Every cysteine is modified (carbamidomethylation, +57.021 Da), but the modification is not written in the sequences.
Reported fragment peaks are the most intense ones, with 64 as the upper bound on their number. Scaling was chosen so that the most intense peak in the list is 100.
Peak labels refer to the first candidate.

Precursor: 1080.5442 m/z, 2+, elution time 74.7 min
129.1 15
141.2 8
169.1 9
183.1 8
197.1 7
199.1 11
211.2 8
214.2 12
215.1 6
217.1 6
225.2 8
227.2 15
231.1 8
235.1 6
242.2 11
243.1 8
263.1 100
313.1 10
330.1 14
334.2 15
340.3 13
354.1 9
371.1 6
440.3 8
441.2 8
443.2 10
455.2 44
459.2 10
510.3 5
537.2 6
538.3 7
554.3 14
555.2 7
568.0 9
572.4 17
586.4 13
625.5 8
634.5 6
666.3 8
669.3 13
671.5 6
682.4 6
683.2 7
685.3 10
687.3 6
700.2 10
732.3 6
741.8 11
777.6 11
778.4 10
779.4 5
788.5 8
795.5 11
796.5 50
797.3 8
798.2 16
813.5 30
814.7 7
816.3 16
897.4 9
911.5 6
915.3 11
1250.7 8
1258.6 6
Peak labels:
263.1	y2+ +PF
334.2	y3+ +A
242.2	b2+ +QL
371.1	b3+ +E
572.4	b5+ +SN
813.5	b7+ +KI
634.5	b11++
225.2	b2-NH3+
354.1	b3-NH3+
440.3	b4-H2O+
554.3	b5-H2O+
682.4	b6-H2O+
683.2	b6-NH3+
795.5	b7-H2O+
796.5	b7-NH3+
214.2	a2+
797.3	b7-NH3+ M+1
Ranking: {"QLESNKIPELDMTEVVAPF": "near certain"}
PTMs: none
Error: -3.8 ppm
Share of listed intensity explained: 41%
Bond coverage: 7 of 18
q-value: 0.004
Source protein: Prosaposin (PSAP, P07602)
Residues: 153-171
Species: Homo sapiens
Observed mass: 2159.074 Da
Specificity: one end was not made by the enzyme

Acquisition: Organism of origin: Homo sapiens. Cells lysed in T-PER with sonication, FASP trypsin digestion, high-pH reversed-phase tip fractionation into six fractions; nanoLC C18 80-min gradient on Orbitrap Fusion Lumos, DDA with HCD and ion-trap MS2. Sample conditions: run type: fraction series; strain: HCCLM3; material: cultured cells; health: hepatocellular carcinoma; medium: DMEM with 10% fetal bovine serum; extract: whole-cell lysate tryptic peptides, high-pH reversed-phase fractionated; fraction: 4. The protease here was trypsin. Fragmentation mode: HCD. Fragment masses are of low resolution, good to about 0.5 m/z.